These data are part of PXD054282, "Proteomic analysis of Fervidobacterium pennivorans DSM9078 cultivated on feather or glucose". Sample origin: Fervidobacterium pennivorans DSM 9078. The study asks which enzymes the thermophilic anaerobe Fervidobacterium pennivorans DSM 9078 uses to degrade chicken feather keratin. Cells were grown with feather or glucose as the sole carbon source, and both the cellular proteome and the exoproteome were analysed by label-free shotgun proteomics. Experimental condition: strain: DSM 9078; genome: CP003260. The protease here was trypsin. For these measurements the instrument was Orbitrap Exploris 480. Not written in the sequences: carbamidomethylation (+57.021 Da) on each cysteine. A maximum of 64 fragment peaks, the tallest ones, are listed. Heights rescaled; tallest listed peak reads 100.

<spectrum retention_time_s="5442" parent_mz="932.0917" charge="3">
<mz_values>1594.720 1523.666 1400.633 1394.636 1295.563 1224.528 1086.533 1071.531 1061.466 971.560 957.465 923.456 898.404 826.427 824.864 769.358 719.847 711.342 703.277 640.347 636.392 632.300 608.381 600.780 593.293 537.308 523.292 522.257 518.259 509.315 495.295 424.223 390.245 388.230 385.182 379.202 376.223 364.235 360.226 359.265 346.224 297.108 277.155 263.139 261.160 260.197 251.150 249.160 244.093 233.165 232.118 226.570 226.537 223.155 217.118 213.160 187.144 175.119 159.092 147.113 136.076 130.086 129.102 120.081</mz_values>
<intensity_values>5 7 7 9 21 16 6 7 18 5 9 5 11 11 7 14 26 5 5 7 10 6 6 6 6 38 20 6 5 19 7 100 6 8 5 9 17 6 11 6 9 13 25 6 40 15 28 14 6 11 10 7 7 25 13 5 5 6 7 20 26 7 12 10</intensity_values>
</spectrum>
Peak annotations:
* 120.08 = imm F
* 136.08 = imm Y
* 159.09 = imm W
* 175.12 = y1
* 223.16 = a2
* 251.15 = b2
* 346.22 = b3-H2O
* 364.24 = b3
* 385.18 = y6++
* 388.23 = y3
* 600.78 = b9++
* 632.30 = y5
* 640.35 = b5
* 769.36 = y6
* 826.43 = b6
* 898.40 = y7
* 957.47 = b7
* 1061.47 = y8
* 1224.53 = y9
* 1295.56 = y10
* 1394.64 = y11
* 1400.63 = b11
* 1523.67 = y12
* 1594.72 = y13
Peptide: HLIEFWMNEAEVAYYEHEDNVR
Estimated probability: 99%
Modifications: none; Backbone bonds with an ion: 16 of 21; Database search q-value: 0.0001; Organism: Fervidobacterium pennivorans; Measured neutral mass: 2793.253 Da